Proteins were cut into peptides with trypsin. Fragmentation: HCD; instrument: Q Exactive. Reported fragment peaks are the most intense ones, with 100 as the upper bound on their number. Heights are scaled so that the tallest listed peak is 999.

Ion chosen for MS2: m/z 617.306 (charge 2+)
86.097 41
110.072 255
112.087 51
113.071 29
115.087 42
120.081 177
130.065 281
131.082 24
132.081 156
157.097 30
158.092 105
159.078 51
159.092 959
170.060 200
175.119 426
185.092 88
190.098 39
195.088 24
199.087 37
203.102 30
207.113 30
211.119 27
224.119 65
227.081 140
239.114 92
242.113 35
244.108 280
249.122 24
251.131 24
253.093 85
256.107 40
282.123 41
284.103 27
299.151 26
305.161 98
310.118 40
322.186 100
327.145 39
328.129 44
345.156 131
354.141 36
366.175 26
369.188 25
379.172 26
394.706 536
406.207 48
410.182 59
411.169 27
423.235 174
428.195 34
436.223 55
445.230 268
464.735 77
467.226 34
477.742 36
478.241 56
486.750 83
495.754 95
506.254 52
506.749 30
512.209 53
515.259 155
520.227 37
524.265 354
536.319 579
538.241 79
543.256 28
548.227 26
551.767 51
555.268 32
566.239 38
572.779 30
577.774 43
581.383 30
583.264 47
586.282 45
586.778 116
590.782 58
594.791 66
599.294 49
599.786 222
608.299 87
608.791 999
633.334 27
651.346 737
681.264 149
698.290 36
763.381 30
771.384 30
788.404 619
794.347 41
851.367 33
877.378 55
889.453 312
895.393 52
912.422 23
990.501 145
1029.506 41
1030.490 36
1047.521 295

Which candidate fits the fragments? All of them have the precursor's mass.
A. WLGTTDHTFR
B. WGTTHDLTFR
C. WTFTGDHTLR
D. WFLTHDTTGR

It is B, WGTTHDLTFR.

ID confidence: 99%
Annotated peaks:
175.119 → y1
322.186 → y2
423.235 → y3
536.319 → y4
651.346 → y5
788.404 → y6
394.706 → y6++
889.453 → y7
445.230 → y7++
990.501 → y8
495.754 → y8++
1047.521 → y9
524.265 → y9++
244.108 → b2
345.156 → b3
583.264 → b5
698.290 → b6
912.422 → b8
158.092 → y1-NH3
305.161 → y2-NH3
406.207 → y3-NH3
633.334 → y5-H2O
771.384 → y6-NH3
436.223 → y7-H2O++
486.750 → y8-H2O++
1029.506 → y9-H2O
1030.490 → y9-NH3
515.259 → y9-H2O++
327.145 → b3-H2O
428.195 → b4-H2O
555.268 → a5
608.299 → parent-H2O++
608.791 → parent-NH3++
131.082 → int(GT-CO)
159.078 → int(GT)
185.092 → int(TT-H2O)
203.102 → int(TT)
211.119 → int(TH-CO)
239.114 → int(TH)
249.122 → int(TF)
253.093 → int(HD)
354.141 → int(THD)
366.175 → int(HDL)
467.226 → int(THDL)
86.097 → Imm-L/I
110.072 → Imm-H
112.087 → Imm-R-NH3
120.081 → Imm-F
159.092 → Imm-W